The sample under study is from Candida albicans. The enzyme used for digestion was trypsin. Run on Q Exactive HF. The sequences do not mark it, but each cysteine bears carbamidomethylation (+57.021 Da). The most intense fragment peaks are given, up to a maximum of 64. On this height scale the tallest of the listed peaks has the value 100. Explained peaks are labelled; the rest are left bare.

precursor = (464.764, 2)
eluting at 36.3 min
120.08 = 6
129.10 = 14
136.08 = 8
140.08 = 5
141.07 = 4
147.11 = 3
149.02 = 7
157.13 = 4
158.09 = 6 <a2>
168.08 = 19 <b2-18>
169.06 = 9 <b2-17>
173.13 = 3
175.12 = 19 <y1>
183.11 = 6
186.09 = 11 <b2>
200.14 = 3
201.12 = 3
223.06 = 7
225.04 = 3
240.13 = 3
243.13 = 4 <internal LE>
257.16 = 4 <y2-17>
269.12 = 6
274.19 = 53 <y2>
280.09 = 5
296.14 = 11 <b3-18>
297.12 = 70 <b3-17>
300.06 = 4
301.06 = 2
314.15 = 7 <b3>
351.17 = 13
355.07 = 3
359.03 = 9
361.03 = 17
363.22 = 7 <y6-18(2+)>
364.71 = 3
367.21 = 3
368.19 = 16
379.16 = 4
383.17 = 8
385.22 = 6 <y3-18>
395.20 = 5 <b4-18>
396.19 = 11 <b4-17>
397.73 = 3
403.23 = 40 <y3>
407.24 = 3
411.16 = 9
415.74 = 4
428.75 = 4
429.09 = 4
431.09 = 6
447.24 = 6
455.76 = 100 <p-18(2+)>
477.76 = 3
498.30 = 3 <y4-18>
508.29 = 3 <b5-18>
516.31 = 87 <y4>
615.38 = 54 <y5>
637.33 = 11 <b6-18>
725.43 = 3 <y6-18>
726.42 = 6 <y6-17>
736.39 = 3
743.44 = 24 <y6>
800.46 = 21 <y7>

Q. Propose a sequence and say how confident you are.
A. QGQVLEVR 99%

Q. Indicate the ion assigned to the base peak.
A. m/z 455.76 is labelled p-18(2+), which refers to the whole peptide after loss of water.

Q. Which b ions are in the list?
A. b2 and b3.